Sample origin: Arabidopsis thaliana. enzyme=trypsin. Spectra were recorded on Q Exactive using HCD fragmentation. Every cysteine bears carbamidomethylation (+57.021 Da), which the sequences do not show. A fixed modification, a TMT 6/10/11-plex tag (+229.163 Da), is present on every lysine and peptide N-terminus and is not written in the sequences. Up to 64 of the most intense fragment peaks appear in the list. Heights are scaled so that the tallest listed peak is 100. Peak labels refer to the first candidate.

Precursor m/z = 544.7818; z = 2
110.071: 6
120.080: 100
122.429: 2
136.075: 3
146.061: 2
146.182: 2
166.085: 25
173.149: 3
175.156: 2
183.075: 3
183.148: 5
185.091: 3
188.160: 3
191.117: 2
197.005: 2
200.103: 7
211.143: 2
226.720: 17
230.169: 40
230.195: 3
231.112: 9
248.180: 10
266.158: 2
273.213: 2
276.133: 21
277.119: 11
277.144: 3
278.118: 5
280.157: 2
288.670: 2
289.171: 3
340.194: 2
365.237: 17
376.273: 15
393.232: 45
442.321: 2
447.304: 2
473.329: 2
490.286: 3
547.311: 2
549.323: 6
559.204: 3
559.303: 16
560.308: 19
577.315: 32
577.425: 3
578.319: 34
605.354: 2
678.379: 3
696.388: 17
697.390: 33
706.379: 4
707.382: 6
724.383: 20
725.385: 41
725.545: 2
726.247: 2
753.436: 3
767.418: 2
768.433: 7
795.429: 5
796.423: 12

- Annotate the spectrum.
  166.09 = y1; 393.23 = b1; 490.29 = b2; 577.32 = b3; 724.38 = b4; 276.13 = y2-H2O; 277.12 = y2-NH3; 559.30 = b3-H2O; 706.38 = b4-H2O; 365.24 = a1; 549.32 = a3; 696.39 = a4; 185.09 = int. PS; 200.10 = int. AQ; 120.08 = F immonium; 136.08 = Y immonium; 230.17 = intact tag; 278.12 = y2-NH3 isotope

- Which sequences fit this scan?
  1) YPSFAQF - very strong, 99%

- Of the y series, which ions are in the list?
  y1.

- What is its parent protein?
  (thale cress) hypothetical protein (AT9943_LOCUS8909, A0A7G2EFF7), residues 340 to 346; number of other genes with the same peptide: 7.

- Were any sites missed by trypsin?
  Missed cleavages: none.